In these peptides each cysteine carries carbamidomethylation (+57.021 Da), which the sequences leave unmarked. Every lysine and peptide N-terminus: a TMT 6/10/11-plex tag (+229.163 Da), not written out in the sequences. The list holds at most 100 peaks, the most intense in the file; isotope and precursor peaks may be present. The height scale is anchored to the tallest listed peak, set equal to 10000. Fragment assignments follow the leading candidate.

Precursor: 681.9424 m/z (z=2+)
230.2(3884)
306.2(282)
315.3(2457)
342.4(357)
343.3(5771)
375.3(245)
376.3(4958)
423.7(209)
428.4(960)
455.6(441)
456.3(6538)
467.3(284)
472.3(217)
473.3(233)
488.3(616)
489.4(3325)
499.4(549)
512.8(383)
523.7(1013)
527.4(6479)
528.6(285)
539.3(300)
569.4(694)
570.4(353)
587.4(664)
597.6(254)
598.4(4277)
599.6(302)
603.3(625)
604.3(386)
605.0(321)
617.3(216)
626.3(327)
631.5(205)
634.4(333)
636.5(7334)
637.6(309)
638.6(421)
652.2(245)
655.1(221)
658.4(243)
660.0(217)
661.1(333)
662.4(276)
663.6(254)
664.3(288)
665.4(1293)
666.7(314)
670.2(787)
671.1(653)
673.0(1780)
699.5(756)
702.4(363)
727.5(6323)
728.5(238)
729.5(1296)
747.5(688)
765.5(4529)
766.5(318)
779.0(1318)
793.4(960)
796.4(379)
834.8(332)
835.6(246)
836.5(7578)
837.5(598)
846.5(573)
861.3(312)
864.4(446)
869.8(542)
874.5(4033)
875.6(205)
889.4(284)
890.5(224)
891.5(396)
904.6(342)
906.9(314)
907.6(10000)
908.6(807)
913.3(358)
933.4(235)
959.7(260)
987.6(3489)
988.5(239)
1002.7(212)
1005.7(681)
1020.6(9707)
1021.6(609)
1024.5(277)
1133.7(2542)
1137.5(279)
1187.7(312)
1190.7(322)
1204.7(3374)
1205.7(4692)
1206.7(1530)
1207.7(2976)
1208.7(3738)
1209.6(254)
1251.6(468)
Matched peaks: y1 376.3, y2 489.4, y3 636.5, y4 765.5, y5 836.5, y6 907.6, y7 1020.6, b1 343.3, b2 456.3, b3 527.4, b4 598.4, b5 727.5, b6 874.5, b7 987.6, y2-NH3 472.3, y4-H2O 747.5, y7-H2O 1002.7, a1 315.3, a2 428.4, a3 499.4, a5 699.5, a6 846.5, precursor-H2O(2+) 673.0, b3 isotope 528.6, b4 isotope 599.6, y3 isotope 637.6, b5 isotope 728.5, y4 isotope 766.5, y5 isotope 837.5, b6 isotope 875.6, y6 isotope 908.6, b7 isotope 988.5, y7 isotope 1021.6
Possible identities:
- LLAAEFLK 0.99
Theoretical neutral mass: 1361.8688 Da; Mass error: +1.0 ppm; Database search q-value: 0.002; Protein's organism: Homo sapiens

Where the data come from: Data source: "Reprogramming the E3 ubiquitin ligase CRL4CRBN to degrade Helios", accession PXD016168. Taxon: Homo sapiens. Sample conditions: run type: fraction series; strain: Jurkat; material: cells; health: T-cell acute lymphoblastic leukemia cell line; time: 4 hours; tmt channels: vehicle (DMSO) x3, ALV1 1 µM, ALV2 1 µM; fraction: 5. The digest was prepared with trypsin. For these measurements the instrument was Orbitrap Fusion Lumos and fragmentation was done by CID. Fragment tolerance: 0.5 m/z.